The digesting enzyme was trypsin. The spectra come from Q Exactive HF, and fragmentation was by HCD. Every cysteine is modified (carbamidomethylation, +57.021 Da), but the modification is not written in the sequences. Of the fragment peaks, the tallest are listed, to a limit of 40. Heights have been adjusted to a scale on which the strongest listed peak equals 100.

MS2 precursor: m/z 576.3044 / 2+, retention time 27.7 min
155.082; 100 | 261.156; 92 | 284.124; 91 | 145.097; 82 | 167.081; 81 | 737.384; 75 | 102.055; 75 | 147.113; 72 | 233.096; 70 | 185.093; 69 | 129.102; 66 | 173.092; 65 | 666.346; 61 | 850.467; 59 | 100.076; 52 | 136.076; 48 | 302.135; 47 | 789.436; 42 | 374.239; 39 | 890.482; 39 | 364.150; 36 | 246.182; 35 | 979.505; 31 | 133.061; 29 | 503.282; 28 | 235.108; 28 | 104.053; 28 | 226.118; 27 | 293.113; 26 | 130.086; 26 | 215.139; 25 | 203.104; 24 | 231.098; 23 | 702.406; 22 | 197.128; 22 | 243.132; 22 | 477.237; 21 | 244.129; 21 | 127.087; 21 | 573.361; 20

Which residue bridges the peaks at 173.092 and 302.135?
The two peaks differ by 129.043; this matches glutamate (E), residue mass 129.043.

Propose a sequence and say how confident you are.
* ATELAYEINK (0.90)

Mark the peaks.
y_1 147.113
y_2 261.156
y_3 374.239
y_4 503.282
y_5 666.346
y_6 737.384
y_7 850.467
y_8 979.505
b_2 173.092
b_3 302.135
y_1-18 129.102
y_1-17 130.086
y_2-17 244.129
b_2-18 155.082
b_3-18 284.124
a_2 145.097
int. TE-28 203.104
int. EL-28 215.139
int. TE 231.098
int. AY 235.108
int. EL 243.132
int. YE 293.113
int. AYE 364.150
int. ELAY 477.237
imm(E) 102.055
imm(Y) 136.076
Probably mixed in: EMTSEDLVVK (2+, m/z 575.79): y_2 246.182, y_5 573.361, y_6 702.406, y_7 789.436, y_8 890.482